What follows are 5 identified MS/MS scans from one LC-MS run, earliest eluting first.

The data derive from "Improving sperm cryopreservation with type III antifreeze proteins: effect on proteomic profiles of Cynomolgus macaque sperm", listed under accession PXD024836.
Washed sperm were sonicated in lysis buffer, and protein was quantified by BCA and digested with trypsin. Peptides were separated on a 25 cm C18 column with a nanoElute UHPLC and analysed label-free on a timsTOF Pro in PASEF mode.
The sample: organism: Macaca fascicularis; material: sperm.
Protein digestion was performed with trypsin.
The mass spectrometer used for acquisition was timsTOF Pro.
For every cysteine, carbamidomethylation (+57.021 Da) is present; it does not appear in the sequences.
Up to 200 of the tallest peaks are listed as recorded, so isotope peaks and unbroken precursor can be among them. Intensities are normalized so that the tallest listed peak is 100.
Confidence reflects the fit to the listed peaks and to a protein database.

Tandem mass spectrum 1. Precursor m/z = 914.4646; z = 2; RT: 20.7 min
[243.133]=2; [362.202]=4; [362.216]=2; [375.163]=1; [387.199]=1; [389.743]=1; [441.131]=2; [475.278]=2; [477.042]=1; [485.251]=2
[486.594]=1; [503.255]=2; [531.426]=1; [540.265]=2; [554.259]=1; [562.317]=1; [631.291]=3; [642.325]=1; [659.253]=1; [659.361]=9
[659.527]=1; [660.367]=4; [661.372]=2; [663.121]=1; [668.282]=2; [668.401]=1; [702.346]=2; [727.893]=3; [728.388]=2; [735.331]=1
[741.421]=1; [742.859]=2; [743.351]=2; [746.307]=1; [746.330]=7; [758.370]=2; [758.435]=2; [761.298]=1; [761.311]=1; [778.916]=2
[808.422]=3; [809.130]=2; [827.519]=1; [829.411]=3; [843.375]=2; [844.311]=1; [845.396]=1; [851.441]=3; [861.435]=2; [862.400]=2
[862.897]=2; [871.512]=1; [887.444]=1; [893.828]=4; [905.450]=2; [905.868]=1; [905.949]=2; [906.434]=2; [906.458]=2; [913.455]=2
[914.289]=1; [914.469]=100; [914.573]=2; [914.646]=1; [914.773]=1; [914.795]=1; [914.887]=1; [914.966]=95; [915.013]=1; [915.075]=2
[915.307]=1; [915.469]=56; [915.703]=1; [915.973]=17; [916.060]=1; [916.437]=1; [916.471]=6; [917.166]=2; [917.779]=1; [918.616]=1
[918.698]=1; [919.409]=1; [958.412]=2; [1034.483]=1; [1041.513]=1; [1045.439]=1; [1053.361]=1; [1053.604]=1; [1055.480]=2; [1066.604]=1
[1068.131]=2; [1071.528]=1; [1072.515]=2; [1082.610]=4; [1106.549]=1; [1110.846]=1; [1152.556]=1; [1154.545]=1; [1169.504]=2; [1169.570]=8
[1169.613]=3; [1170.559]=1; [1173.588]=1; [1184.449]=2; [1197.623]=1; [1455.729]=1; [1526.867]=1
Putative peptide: GASGTKEDPNLVPSITNK
Confidence in the match: very likely, 90%
PTMs: none | Chemical formula: C77H130N22O29 | Theoretical neutral mass: 1826.9374 Da | Backbone bonds with an ion: 10 of 17 | Order not fixed by the main ion series: G1-T5, K6-E7, T16-K18
Explained peaks: 362.202 is y3 | 475.278 is y4 | 562.317 is y5 | 631.291 is b7 | 659.361 is y6 | 660.367 is y6 13C | 661.372 is y6 13C2 | 727.893 is y13^2+ | 728.388 is y13^2+ 13C | 741.421 is y7-NH3 | 746.330 is b8 | 758.435 is y7 | 843.375 is b9 | 871.512 is y8 | 905.450 is prec-H2O^2+ | 905.949 is prec-H2O^2+ 13C | 906.458 is prec-H2O^2+ 13C2 | 914.469 is prec^2+ | 1082.610 is y10 | 1152.556 is b12-NH3 | 1169.570 is b12 | 1197.623 is y11

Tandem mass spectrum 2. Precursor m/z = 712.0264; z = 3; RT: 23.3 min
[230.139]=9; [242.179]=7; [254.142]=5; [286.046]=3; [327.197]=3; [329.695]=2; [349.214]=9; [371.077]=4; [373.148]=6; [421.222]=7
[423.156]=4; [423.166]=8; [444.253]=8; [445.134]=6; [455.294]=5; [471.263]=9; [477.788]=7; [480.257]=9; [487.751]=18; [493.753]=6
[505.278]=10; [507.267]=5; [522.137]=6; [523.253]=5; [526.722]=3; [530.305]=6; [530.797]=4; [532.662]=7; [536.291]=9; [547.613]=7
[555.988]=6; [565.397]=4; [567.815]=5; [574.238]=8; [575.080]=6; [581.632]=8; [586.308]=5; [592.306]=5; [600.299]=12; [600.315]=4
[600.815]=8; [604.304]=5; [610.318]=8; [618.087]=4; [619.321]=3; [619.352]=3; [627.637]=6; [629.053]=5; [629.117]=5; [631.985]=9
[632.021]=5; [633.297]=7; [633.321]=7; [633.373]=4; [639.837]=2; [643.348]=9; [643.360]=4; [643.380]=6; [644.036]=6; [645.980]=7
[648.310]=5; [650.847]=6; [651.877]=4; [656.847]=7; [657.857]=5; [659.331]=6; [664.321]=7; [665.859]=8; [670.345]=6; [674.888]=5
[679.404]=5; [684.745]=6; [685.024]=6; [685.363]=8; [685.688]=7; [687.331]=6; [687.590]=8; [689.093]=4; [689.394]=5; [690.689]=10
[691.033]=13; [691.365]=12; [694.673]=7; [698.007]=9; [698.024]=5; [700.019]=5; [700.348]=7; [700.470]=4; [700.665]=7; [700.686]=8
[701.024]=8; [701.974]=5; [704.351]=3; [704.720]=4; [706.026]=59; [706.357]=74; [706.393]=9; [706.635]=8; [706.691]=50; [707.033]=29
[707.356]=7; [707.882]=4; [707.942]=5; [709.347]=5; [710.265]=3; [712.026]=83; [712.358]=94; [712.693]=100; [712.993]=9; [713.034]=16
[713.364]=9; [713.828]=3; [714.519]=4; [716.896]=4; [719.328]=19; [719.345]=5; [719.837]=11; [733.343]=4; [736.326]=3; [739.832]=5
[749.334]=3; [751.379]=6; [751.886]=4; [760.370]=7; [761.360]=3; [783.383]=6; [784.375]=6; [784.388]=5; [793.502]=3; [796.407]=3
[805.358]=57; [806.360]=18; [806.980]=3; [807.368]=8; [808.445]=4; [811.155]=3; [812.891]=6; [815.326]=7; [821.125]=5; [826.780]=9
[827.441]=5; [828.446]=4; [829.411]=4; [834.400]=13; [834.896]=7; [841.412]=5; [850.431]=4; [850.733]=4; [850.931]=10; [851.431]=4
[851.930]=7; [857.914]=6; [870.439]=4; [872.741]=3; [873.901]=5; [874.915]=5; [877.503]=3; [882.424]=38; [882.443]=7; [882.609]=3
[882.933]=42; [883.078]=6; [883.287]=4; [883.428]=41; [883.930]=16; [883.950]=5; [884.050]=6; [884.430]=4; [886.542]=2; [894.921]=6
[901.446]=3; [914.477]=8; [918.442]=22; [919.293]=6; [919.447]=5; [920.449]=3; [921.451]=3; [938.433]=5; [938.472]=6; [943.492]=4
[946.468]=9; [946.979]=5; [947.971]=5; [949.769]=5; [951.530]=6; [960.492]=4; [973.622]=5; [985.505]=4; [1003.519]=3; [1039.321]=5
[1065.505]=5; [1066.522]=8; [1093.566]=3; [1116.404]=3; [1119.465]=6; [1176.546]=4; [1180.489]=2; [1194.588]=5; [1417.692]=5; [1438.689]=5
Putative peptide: ELKPTKPM(ox)QFLGDEETVR
Confidence in the match: near certain, 99%
PTMs: oxidation on M8 | Chemical formula: C93H152N24O31S | Theoretical neutral mass: 2133.0776 Da | Backbone bonds with an ion: 9 of 17 | Order not fixed by the main ion series: E1-L2, P4-T5, P7-M8, G12-D13, E14-R18
Explained peaks: 327.197 is internal-KPT | 349.214 is b6^2+ | 373.148 is internal-PM(ox)Q | 423.166 is internal-M(ox)QF | 455.294 is internal-KPTK | 471.263 is b8^2+ | 600.299 is b10-NH3^2+ | 633.297 is internal-PM(ox)QFL | 633.321 is y5 | 656.847 is b11-NH3^2+ | 679.404 is b6-H2O | 687.331 is y12-CH4SO^2+ | 690.689 is prec-CH4SO^3+ | 706.026 is prec-H2O^3+ | 706.357 is prec-H2O^3+ 13C | 706.691 is prec-H2O^3+ 13C2 | 712.026 is prec^3+ | 712.358 is prec^3+ 13C | 712.693 is prec^3+ 13C2 | 719.328 is y12^2+ | 751.379 is b13^2+ | 751.886 is b13^2+ 13C | 783.383 is y13^2+ | 805.358 is y7 | 806.360 is y7 13C | 807.368 is y7 13C2 | 850.431 is y15-CH4SO^2+ | 873.901 is y15-NH3^2+ | 877.503 is b8-CH4SO | 882.443 is y15^2+ | 914.477 is y16-CH4SO^2+ | 918.442 is y8 | 919.447 is y8 13C | 920.449 is y8 13C2 | 921.451 is y8 13C3 | 946.468 is y16^2+ | 1065.505 is y9 | 1176.546 is y10-NH3

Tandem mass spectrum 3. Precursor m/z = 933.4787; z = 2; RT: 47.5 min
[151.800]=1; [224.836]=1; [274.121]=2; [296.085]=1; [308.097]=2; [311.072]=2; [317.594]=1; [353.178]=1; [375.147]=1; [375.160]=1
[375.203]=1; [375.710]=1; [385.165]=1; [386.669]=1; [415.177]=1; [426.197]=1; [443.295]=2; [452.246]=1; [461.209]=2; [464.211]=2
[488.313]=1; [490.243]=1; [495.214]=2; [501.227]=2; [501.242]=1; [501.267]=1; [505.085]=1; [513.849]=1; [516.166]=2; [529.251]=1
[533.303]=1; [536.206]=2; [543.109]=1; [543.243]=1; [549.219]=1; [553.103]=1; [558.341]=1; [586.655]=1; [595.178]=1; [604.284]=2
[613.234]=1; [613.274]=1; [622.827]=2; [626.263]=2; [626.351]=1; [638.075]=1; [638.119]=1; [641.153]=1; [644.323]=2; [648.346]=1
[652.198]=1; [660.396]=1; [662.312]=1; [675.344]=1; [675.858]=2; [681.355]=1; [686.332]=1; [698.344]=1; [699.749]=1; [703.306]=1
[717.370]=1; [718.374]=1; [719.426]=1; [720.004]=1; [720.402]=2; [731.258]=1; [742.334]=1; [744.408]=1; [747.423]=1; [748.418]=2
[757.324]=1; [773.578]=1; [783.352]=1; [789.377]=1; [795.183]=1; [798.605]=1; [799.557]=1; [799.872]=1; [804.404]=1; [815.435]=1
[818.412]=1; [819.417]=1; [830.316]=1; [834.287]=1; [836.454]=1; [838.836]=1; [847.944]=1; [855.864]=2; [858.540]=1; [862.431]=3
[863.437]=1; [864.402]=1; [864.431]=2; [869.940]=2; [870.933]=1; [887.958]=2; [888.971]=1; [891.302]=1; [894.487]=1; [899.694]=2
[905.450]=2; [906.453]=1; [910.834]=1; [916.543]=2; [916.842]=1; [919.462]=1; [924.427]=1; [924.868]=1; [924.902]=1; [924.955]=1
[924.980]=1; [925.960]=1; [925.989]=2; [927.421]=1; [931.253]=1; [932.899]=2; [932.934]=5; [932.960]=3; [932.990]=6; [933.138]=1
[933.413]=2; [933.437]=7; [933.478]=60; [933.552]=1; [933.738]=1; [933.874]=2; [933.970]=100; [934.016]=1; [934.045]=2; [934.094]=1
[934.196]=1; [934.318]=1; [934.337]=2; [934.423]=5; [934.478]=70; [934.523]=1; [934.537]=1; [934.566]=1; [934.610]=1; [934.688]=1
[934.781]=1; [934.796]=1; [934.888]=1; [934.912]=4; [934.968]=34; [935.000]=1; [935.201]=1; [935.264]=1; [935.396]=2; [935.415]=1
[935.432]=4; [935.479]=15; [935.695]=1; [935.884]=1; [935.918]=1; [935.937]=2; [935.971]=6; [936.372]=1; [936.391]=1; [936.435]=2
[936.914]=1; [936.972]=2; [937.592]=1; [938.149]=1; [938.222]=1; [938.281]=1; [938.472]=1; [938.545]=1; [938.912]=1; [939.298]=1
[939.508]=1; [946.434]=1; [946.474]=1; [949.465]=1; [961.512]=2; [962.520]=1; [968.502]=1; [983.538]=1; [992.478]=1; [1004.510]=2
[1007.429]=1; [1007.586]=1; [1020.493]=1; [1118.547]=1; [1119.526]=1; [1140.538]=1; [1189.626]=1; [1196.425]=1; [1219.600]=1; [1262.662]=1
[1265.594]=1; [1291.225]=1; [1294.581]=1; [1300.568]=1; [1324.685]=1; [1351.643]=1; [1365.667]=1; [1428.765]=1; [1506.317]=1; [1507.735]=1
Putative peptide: KVICFVDVSTLNVEDK
Confidence in the match: very likely, 90%
PTMs: only the fixed ones | Chemical formula: C82H136N20O27S | Theoretical neutral mass: 1864.9605 Da | Backbone bonds with an ion: 9 of 15 | Order not fixed by the main ion series: K1-C4, V13-K16
Explained peaks: 490.243 is y4 | 604.284 is y5 | 622.827 is b11-H2O^2+ | 648.346 is b5 | 717.370 is y6 | 818.412 is y7 | 819.417 is y7 13C | 862.431 is b7 | 863.437 is b7 13C | 905.450 is y8 | 906.453 is y8 13C | 924.955 is prec-NH3^2+ | 933.478 is prec^2+ | 961.512 is b8 | 962.520 is b8 13C | 1004.510 is y9 | 1119.526 is y10 | 1262.662 is b11 | 1365.667 is y12

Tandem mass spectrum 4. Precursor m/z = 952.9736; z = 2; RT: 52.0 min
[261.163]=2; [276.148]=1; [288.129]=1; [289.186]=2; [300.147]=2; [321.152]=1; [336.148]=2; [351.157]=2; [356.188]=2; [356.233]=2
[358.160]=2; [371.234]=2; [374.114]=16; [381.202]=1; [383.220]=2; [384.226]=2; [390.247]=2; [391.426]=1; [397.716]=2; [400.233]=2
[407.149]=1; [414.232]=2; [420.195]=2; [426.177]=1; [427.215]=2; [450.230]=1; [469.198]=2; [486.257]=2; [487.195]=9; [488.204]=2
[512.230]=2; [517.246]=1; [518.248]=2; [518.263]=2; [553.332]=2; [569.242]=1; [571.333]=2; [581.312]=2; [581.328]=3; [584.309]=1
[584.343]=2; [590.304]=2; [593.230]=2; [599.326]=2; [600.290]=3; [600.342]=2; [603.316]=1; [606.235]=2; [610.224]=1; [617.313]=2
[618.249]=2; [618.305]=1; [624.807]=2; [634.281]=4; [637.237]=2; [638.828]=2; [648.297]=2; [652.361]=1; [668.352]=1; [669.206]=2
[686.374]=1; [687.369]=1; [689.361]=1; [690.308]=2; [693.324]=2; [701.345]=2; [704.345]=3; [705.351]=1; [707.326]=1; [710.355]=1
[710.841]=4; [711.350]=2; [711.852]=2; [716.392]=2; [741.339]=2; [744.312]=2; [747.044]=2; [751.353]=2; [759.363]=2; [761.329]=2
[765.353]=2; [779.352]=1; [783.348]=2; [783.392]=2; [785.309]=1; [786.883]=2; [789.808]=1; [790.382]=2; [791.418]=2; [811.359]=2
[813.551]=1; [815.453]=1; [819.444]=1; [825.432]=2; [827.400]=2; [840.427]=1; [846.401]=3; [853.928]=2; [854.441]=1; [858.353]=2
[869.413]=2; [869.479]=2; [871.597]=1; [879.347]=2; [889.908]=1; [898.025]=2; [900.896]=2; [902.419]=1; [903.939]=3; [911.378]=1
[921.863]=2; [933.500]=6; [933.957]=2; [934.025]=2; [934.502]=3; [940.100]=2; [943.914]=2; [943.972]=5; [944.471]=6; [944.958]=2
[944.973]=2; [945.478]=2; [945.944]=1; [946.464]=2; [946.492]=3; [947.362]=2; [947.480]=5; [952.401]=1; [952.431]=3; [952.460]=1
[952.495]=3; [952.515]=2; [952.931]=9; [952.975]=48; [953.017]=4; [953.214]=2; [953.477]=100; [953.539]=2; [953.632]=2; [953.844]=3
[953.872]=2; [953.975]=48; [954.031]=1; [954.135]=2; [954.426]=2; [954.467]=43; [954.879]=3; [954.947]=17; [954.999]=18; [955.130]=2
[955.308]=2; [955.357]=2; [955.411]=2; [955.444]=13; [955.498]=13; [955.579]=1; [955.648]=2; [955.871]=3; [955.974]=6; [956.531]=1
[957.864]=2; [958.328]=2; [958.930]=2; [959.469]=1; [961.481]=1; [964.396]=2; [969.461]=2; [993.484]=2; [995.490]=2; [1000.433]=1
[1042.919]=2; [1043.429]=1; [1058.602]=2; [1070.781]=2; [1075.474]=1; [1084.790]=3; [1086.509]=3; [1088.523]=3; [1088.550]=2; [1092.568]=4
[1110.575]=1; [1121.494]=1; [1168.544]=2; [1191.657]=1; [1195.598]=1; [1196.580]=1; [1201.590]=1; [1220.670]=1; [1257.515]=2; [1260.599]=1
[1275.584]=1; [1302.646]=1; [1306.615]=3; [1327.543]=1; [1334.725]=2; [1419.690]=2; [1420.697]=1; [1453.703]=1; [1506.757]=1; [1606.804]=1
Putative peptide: TPTVSISCLELSNNLEK
Confidence in the match: very likely, 90%
PTMs: only the fixed ones | Chemical formula: C80H137N21O30S | Theoretical neutral mass: 1903.9561 Da | Backbone bonds with an ion: 12 of 16 | Order not fixed by the main ion series: T1-P2, N13-L15, E16-K17
Explained peaks: 276.148 is y2 | 300.147 is b3 | 371.234 is y3-H2O | 486.257 is b5 | 581.328 is b6-H2O | 599.326 is y5-H2O | 600.290 is y5-NH3 | 617.313 is y5 | 668.352 is b7-H2O | 686.374 is b7 | 701.345 is y12-H2O^2+ | 704.345 is y6 | 705.351 is y6 13C | 710.355 is y12^2+ | 846.401 is b8 | 853.928 is y15^2+ | 943.972 is prec-H2O^2+ | 944.471 is prec-H2O^2+ 13C | 944.973 is prec-H2O^2+ 13C2 | 945.478 is prec-H2O^2+ 13C3 | 946.492 is y8 | 952.975 is prec^2+ | 953.477 is prec^2+ 13C | 959.469 is b9 | 1088.523 is b10 | 1201.590 is b11 | 1306.615 is y11 | 1419.690 is y12 | 1420.697 is y12 13C | 1506.757 is y13

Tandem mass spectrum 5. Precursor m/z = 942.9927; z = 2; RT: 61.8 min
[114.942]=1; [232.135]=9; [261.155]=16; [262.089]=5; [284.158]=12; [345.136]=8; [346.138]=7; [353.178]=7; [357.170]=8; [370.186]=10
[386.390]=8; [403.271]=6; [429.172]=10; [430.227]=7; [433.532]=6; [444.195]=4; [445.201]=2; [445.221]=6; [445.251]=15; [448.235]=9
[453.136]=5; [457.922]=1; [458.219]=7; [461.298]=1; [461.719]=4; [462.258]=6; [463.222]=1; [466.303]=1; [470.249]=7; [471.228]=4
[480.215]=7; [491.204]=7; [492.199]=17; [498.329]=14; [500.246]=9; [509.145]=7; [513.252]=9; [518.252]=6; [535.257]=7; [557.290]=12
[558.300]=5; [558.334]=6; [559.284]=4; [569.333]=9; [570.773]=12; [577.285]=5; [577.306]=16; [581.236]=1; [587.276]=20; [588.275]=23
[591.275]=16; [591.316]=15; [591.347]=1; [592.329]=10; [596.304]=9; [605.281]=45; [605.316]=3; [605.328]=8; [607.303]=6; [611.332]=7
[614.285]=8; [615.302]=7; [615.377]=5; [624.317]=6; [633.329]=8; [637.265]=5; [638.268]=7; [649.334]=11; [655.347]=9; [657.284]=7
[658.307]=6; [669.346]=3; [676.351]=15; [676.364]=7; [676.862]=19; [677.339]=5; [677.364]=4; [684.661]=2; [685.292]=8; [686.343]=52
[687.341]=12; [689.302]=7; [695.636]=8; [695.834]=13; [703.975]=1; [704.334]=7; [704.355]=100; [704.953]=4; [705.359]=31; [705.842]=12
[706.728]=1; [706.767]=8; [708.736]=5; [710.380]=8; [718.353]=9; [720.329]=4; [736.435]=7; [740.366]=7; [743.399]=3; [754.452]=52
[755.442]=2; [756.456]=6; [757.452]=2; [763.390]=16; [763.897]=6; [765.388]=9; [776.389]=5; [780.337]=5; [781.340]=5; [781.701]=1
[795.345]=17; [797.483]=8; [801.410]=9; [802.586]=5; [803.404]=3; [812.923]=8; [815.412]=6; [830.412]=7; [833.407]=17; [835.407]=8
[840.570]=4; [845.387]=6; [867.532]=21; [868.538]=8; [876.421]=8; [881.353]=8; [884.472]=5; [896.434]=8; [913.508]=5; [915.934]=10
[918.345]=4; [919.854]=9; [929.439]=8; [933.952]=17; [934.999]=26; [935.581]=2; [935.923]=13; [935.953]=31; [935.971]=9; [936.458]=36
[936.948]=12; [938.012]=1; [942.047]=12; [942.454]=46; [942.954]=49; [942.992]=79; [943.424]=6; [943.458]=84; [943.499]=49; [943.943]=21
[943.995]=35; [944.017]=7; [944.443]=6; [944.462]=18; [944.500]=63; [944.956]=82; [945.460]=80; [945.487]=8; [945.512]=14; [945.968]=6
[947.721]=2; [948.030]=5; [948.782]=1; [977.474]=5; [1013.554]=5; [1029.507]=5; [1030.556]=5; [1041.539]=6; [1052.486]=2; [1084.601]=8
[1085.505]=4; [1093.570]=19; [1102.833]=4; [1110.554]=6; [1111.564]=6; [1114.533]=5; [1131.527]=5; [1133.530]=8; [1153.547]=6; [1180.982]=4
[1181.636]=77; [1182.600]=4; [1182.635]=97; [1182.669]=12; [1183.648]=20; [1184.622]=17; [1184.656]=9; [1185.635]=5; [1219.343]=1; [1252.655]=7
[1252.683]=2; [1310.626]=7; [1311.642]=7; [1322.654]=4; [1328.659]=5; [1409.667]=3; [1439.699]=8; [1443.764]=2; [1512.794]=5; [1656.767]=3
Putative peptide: LFVSEGAPGCLPVLAAAGR
Confidence in the match: near certain, 99%
PTMs: only the fixed ones | Chemical formula: C84H137N23O24S | Theoretical neutral mass: 1883.9928 Da | Backbone bonds with an ion: 11 of 18 | Order not fixed by the main ion series: L1-F2, S4-E5, G9-C10, P12-V13, G18-R19
Explained peaks: 232.135 is y2 | 261.155 is b2 | 345.136 is internal-SEGA | 445.251 is y5 | 558.334 is y6 | 591.316 is y12^2+ | 605.328 is a6 | 615.302 is b6-H2O | 624.317 is internal-PGCLPV | 633.329 is b6 | 655.347 is y14^2+ | 676.364 is a7 | 677.364 is a7 13C | 686.343 is b7-H2O | 687.341 is b7-H2O 13C | 704.355 is b7 | 705.359 is b7 13C | 754.452 is y8 | 763.390 is y16^2+ | 763.897 is y16^2+ 13C | 801.410 is b8 | 812.923 is y17^2+ | 867.532 is y9 | 868.538 is y9 13C | 942.992 is prec^2+ | 943.499 is prec^2+ 13C | 943.995 is prec^2+ 13C2 | 1084.601 is y11 | 1131.527 is b11 | 1181.636 is y12 | 1182.635 is y12 13C | 1183.648 is y12 13C2 | 1184.656 is y12 13C3 | 1252.683 is y13